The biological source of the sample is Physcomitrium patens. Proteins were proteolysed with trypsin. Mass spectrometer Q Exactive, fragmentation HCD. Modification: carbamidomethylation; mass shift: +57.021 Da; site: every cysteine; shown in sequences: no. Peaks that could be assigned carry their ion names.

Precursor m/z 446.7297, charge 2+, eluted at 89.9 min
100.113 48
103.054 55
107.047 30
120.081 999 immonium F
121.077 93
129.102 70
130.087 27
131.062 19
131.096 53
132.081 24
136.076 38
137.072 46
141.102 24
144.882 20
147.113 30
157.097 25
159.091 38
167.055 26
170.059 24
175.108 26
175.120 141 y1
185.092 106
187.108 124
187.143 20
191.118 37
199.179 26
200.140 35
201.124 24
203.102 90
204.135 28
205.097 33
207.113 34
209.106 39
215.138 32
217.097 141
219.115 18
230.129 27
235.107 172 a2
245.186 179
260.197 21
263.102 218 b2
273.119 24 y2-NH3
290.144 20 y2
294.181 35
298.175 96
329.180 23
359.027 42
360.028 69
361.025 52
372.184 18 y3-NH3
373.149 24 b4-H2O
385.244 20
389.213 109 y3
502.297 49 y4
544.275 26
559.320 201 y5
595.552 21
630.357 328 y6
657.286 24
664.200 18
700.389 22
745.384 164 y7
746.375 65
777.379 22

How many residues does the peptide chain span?
The peptide is 8 residues long.

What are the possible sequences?
FDAGIVDR
Reliability: near certain, 99%

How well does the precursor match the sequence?
The computed m/z is 446.7298; the error is therefore -0.2 ppm.

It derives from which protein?
Uncharacterized protein (LOC112287209, A0A2K1LBN7), residues 279 to 286.

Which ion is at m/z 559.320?
The peak at m/z 559.320 is assigned to y5, which represents the last 5 residues (GIVDR), charge 1+.

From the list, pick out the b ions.
b2.